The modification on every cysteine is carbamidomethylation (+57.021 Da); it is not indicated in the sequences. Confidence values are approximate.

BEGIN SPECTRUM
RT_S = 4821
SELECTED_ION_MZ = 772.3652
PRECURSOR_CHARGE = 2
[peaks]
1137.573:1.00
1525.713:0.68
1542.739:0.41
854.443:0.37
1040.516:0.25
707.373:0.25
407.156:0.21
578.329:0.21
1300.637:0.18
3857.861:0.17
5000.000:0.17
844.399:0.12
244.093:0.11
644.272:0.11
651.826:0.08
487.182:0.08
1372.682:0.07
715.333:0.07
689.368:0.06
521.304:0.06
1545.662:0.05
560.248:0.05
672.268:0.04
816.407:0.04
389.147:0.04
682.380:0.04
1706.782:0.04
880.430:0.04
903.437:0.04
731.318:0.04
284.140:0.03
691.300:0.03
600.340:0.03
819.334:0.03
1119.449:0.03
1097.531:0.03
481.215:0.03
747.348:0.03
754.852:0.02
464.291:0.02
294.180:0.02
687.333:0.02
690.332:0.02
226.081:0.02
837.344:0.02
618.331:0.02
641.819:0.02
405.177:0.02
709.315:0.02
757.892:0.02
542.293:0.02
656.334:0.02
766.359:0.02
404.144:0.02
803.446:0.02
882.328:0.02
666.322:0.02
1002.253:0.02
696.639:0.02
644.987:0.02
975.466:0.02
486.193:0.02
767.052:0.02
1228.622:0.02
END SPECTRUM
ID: QDYPWFEGGGIFK (almost certain)
Modified residues: none | Elemental formula: C75H98N16O20 | Explained intensity: 54% | Bonds covered: 9 of 12 | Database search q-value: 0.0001 | Source protein: Uncharacterized protein (A5HC74) | Location: 241-253 | Neutral mass: 1542.716 Da | Order not fixed by the main ion series: Q1-D2, G10-I11, F12-K13
Peak identities: {"1137.57": "y10", "854.44": "y8", "1040.52": "y9", "707.37": "y7", "407.16": "b3", "578.33": "y6", "1300.64": "y11", "244.09": "b2", "487.18": "b4-NH3", "689.37": "y7-H2O", "521.30": "y5", "560.25": "internal PWFE", "672.27": "b5-H2O", "389.15": "b3-H2O", "284.14": "internal PW", "819.33": "b6-H2O", "1119.45": "b10-H2O", "464.29": "y4", "294.18": "y2", "226.08": "b2-H2O", "837.34": "b6", "641.82": "y11-H2O 2+", "486.19": "b4-H2O"}

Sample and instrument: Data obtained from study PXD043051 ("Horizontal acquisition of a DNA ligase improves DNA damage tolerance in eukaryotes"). Organism of origin: Adineta vaga. The sample: material: whole animal soluble protein extract. Proteolysis: trypsin. MS instrument: timsTOF Pro.